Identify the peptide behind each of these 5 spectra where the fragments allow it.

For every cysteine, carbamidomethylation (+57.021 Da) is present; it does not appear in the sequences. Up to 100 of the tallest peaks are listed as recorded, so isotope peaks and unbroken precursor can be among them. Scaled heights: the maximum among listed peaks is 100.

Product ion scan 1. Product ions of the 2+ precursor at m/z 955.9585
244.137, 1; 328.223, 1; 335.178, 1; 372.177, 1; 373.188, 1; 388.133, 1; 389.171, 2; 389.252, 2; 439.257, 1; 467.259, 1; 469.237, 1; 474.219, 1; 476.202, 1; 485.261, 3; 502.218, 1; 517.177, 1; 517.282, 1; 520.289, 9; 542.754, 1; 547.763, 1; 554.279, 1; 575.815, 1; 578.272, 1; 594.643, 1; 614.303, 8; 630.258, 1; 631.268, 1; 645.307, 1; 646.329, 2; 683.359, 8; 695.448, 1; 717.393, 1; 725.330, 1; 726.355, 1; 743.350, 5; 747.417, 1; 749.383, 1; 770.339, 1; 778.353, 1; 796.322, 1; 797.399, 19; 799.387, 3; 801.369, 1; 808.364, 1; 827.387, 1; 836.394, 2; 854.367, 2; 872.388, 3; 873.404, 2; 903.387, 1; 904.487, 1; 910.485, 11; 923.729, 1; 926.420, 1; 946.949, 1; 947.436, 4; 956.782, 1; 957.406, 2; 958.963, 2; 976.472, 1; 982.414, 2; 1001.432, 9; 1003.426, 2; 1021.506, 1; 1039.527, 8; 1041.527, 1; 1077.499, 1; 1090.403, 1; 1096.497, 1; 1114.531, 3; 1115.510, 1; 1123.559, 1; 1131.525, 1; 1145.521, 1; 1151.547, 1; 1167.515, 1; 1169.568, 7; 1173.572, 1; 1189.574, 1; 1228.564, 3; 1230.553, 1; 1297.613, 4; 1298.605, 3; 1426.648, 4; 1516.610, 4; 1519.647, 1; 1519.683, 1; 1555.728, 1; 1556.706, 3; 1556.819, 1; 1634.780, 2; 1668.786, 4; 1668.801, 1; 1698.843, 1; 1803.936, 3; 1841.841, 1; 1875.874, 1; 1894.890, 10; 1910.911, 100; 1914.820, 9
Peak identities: 328.223 is a3, 372.177 is int IEE, 388.133 is int EEE, 389.252 is y2, 467.259 is b4-H2O, 485.261 is b4, 517.177 is int EEEE, 520.289 is y3, 614.303 is b5, 683.359 is y4, 725.330 is b6-H2O, 743.350 is b6, 778.353 is y11^2, 797.399 is y5, 854.367 is b7-H2O, 872.388 is b7, 910.485 is y6, 946.949 is precursor-H2O^2, 947.436 is precursor-NH3^2, 1001.432 is b8, 1021.506 is y7-H2O, 1039.527 is y7, 1096.497 is b9-H2O, 1114.531 is b9, 1151.547 is y8-NH3, 1228.564 is b10, 1297.613 is y9, 1426.648 is y10, 1668.786 is y12, 1910.911 is precursor
Match: EIIEEEEEINYMK[+86.0368]R [0.90]

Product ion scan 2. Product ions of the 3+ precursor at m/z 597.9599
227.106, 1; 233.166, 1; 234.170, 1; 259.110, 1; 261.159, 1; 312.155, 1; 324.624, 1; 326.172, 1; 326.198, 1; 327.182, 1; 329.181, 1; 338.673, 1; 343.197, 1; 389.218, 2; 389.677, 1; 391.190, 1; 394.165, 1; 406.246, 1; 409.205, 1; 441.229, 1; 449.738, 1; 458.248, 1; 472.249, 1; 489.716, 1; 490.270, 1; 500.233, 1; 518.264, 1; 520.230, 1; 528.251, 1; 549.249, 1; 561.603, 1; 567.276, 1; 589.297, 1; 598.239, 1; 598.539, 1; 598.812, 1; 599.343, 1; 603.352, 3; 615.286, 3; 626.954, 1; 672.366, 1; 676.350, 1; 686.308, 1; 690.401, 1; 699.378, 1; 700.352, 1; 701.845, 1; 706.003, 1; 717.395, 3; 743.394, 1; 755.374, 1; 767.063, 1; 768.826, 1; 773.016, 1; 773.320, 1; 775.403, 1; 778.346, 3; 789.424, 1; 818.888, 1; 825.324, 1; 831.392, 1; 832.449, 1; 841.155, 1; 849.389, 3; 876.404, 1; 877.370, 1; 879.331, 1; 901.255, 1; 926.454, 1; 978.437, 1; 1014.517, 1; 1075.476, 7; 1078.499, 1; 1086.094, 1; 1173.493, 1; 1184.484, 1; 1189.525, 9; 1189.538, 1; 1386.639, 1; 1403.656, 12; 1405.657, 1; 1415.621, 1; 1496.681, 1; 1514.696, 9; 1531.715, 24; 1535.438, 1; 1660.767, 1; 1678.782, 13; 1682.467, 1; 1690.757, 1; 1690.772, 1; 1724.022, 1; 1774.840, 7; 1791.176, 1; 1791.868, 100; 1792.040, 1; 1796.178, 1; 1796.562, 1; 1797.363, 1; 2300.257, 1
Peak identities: 233.166 is a2, 234.170 is a2 M+1, 261.159 is b2, 329.181 is int K[+86.0368]N, 343.197 is int QK[+86.0368], 389.218 is b3, 389.677 is y6^2, 391.190 is y3, 472.249 is b7^2, 489.716 is y8^2, 490.270 is int FQK[+86.0368], 528.251 is y4, 589.297 is b9^2, 603.352 is b4, 615.286 is y5, 699.378 is b5-H2O, 717.395 is b5, 778.346 is y6, 831.392 is y13-NH3^2, 849.389 is y7, 926.454 is b7-NH3, 978.437 is y8, 1014.517 is b8, 1075.476 is y9, 1189.525 is y10, 1386.639 is y11-NH3, 1403.656 is y11, 1514.696 is y12-NH3, 1531.715 is y12, 1660.767 is y13-H2O, 1678.782 is y13, 1791.868 is precursor
Match: LFQK[+86.0368]NPEAYSHSER [0.90]

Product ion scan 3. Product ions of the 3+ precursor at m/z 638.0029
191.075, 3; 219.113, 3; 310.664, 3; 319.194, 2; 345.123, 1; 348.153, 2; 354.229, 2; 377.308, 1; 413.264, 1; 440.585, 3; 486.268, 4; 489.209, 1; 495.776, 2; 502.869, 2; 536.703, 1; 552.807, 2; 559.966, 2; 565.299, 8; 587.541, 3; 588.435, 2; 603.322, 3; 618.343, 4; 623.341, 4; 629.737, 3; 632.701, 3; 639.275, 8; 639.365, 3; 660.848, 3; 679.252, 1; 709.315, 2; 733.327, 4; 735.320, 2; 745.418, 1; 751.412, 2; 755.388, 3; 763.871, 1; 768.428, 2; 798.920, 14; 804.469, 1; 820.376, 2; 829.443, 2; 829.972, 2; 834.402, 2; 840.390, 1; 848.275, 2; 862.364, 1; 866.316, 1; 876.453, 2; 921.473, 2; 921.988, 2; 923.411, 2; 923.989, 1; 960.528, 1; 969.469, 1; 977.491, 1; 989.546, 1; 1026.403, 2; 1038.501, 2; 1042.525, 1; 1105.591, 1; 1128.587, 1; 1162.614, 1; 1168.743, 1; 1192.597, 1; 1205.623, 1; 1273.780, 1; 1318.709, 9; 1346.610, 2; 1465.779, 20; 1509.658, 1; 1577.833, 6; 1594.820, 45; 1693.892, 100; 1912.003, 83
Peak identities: none
Match: unassigned

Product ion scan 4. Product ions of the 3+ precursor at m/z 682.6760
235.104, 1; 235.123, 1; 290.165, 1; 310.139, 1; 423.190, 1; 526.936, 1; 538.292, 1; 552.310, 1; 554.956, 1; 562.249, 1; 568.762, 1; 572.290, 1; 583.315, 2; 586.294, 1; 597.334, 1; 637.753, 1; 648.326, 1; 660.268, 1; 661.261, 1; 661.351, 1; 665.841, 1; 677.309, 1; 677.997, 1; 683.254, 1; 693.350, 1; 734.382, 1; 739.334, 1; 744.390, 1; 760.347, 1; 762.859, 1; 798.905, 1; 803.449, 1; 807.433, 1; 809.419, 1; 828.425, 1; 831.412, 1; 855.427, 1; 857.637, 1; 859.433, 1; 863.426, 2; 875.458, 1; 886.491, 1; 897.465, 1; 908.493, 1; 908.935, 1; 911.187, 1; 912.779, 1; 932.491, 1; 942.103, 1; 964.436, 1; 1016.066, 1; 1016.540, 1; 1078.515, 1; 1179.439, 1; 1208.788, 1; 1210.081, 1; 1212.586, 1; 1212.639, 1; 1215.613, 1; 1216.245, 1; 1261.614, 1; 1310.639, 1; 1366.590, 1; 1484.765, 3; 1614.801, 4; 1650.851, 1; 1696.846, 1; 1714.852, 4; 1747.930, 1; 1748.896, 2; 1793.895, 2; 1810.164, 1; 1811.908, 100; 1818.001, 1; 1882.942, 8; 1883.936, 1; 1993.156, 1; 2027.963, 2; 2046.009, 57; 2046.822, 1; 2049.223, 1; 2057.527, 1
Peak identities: 235.104 is b2, 552.310 is y3, 562.249 is b5, 572.290 is y13^3, 661.351 is y10-CH4SO^2, 693.350 is y10^2, 1484.765 is y11, 1650.851 is y13-CH4SO, 1696.846 is y13-H2O, 1714.852 is y13, 1793.895 is y14-H2O, 1811.908 is y14, 1882.942 is y15, 1883.936 is y15 M+1, 2046.009 is precursor
Match: YAPTEVGLHEM[+15.9949]HIK[+86.0368]YR [0.35]

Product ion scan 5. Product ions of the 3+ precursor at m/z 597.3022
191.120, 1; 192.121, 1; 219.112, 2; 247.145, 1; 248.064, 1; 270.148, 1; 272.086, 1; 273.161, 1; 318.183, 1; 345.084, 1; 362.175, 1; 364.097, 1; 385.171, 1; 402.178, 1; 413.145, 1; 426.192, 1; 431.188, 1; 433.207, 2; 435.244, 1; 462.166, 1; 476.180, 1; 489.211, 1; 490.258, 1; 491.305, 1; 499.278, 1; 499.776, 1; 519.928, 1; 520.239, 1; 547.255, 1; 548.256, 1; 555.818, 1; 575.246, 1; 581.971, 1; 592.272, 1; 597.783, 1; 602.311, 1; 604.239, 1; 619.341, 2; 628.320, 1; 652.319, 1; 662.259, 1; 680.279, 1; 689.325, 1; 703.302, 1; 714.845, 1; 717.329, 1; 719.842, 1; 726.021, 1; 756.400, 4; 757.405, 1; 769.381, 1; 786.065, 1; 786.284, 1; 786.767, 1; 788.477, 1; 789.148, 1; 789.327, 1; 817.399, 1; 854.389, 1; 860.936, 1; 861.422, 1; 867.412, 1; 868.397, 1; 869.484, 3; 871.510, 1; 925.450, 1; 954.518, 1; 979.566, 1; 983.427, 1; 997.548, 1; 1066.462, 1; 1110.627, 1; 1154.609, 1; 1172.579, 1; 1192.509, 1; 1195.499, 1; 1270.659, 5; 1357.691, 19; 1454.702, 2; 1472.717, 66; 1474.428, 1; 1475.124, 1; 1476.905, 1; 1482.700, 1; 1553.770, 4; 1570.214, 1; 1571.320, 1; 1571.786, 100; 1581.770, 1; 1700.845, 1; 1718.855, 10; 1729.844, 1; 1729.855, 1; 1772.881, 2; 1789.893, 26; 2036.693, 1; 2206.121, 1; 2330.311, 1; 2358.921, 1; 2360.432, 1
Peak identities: 191.120 is a2, 219.112 is b2, 247.145 is int FV, 318.183 is b3, 362.175 is int FVD, 402.178 is int CLQ, 433.207 is b4, 435.244 is y6^2, 462.166 is int VDSC, 476.180 is int DSCL, 489.211 is int SCLQ, 499.278 is y7^2, 499.776 is y7^2 M+1, 520.239 is b5, 555.818 is y8^2, 602.311 is y4-NH3, 619.341 is y4, 662.259 is b6-H2O, 756.400 is y5, 757.405 is y5 M+1, 869.484 is y6, 997.548 is y7, 1110.627 is y8, 1270.659 is y9, 1357.691 is y10, 1454.702 is y11-H2O, 1472.717 is y11, 1553.770 is y12-H2O, 1571.786 is y12, 1700.845 is y13-H2O, 1718.855 is y13, 1789.893 is precursor
Match: AFVDSCLQLHETK[+86.0368]R [0.85]

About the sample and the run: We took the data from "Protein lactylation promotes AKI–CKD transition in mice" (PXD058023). The biological source of the sample is Mus musculus. For digestion, trypsin was used. The instrument in this experiment was timsTOF Pro. The software merged each recognised isotope cluster into one peak at charge 1.